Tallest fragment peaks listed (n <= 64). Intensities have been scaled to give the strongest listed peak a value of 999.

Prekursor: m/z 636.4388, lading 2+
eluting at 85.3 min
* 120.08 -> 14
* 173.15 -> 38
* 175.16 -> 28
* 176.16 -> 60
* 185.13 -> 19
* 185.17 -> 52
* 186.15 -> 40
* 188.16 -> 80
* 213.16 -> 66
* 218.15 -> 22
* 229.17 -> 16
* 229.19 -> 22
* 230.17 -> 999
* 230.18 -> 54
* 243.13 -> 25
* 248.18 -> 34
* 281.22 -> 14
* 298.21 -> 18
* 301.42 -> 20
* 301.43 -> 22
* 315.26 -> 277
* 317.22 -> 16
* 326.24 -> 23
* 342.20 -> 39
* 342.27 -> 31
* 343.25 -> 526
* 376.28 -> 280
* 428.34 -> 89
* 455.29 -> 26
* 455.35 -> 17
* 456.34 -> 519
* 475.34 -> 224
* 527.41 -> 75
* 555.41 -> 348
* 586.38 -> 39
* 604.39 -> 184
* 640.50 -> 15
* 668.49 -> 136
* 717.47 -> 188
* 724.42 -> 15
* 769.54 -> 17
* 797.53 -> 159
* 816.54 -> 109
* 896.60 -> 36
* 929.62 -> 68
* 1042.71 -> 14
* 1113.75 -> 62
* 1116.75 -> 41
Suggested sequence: (tmt)-LLVIEVK(tmt) (99%)
Formula: C55[13C]8H112N10[15N]2O14
Theoretical neutral mass: 1270.8630 Da
Precursor mass error: +0.0 ppm
Explained intensity: 87%
Source protein: Dendrin (Ddn, Q80TS7)
Position in protein: 33-39
Protein's organism: Mus musculus
Precursor neutral mass: 1270.863 Da
Peak assignments: 185.17: internal LV-CO | 213.16: internal LV | 230.17: intact tag | 243.13: internal IE | 315.26: a1 | 326.24: internal LVI | 342.20: internal VIE | 343.25: b1 | 376.28: y1 | 428.34: a2 | 455.29: internal LVIE | 456.34: b2 | 475.34: y2 | 527.41: a3 | 555.41: b3 | 586.38: y3-H2O | 604.39: y3 | 640.50: a4 | 668.49: b4 | 717.47: y4 | 769.54: a5 | 797.53: b5 | 816.54: y5 | 896.60: b6 | 929.62: y6

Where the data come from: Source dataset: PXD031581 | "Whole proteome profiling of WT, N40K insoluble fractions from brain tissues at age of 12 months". The origin of the sample is Mus musculus. Peptides were generated by digestion with trypsin. The instrument was Q Exactive HF, and the fragmentation method was HCD.